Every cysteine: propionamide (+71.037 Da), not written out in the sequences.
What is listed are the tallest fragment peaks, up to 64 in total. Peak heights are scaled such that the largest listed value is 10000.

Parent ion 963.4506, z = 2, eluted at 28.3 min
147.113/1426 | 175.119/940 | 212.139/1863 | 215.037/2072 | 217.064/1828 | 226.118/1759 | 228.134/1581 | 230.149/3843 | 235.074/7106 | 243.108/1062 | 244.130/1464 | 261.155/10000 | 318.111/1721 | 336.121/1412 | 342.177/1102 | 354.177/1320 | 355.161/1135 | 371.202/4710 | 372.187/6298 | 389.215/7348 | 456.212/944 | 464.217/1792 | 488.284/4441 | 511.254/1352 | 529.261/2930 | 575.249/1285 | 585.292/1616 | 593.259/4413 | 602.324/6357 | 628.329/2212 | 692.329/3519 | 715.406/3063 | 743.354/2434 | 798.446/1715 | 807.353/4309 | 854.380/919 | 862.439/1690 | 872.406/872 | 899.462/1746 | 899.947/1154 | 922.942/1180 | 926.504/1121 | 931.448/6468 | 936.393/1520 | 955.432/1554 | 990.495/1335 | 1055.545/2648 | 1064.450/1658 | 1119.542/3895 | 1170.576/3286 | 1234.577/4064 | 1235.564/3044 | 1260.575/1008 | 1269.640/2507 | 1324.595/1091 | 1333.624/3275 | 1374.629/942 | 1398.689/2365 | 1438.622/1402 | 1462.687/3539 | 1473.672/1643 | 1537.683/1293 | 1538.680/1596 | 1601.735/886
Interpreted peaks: 147.11 y1 | 212.14 internal TK-H2O | 217.06 b2-H2O | 228.13 internal LN | 230.15 internal TK | 235.07 b2 | 243.11 internal QN | 244.13 y2-NH3 | 261.16 y2 | 318.11 b3-H2O | 336.12 b3 | 342.18 internal NVQ | 371.20 y3-H2O | 372.19 y3-NH3 | 389.22 y3 | 464.22 b4 | 488.28 y4 | 529.26 b5-CH4SO | 575.25 b5-H2O | 585.29 y5-NH3 | 593.26 b5 | 602.32 y5 | 628.33 b6-CH4SO | 692.33 b6 | 715.41 y6 | 743.35 b7-CH4SO | 798.45 y7-CH4SO | 807.35 b7 | 862.44 y7 | 926.50 y8-CH4SO | 931.45 prec-CH4SO++ | 936.39 b8 | 990.50 y8 | 1055.55 y9-CH4SO | 1064.45 b9 | 1119.54 y9 | 1170.58 y10-CH4SO | 1234.58 y10 | 1260.58 b11-CH4SO | 1269.64 y11-CH4SO | 1324.60 b11 | 1333.62 y11 | 1398.69 y12-CH4SO | 1438.62 b12 | 1462.69 y12 | 1537.68 b13 | 1538.68 b13 iso1 | 1601.74 b14-CH4SO
Putative peptide: M(ox)STKEVDEQM(ox)LNVQNK [secure, 98%]
PTMs: oxidation on M1 and oxidation on M10 | Intensity explained: 86% | Cleavages seen: 14 of 15 | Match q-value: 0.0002 | Order taken from the database: M1-S2

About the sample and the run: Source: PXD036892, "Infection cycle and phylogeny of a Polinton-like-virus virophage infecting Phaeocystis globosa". Proteolytic enzyme: trypsin. The peptide ions were fragmented by HCD.